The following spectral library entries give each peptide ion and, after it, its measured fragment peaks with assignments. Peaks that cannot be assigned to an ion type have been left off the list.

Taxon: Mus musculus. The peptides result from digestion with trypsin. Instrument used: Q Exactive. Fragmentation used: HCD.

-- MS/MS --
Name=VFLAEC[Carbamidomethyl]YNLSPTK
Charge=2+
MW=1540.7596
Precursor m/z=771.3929
MZ, RelativeIntensity, label
120.081, 0.52, F immonium
129.102, 0.36, y1-H2O
130.086, 0.11, y1-NH3
136.075, 0.07, Y immonium
147.112, 0.19, y1
157.097, 0.03, int. SP-CO
157.133, 0.05, int. LA-CO
173.128, 0.06, int. LS-CO
185.091, 0.04, int. SP
185.128, 0.07, int. LA
201.087, 0.04, int. AE
201.123, 0.05, int. LS
219.149, 0.84, a2
233.165, 0.05, int. FL-CO
247.143, 1.00, b2
261.159, 0.05, int. FL
332.193, 0.04, int. FLA
345.214, 0.36, y3
360.226, 0.21, b3
432.243, 0.41, y4
545.330, 0.04, y5
659.369, 0.06, y6
822.431, 0.17, y7
982.470, 0.31, y8
1111.504, 0.32, y9
1182.544, 0.55, y10
1295.622, 0.29, y11
Estimated confidence: high, 99%

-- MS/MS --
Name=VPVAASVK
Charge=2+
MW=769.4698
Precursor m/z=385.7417
MZ, RelativeIntensity, label
70.066, 0.57, P immonium
72.081, 0.64, V immonium
84.081, 0.07, K-NH3 immonium
129.102, 0.13, y1-H2O
130.085, 0.05, y1-NH3
147.113, 0.06, y1
169.133, 0.30, a2
197.128, 0.17, b2
246.179, 0.03, y2
336.206, 1.00, y7 2+
404.251, 0.05, y4
475.284, 0.28, y5
574.354, 0.21, y6
671.404, 0.13, y7
Estimated confidence: high, 99%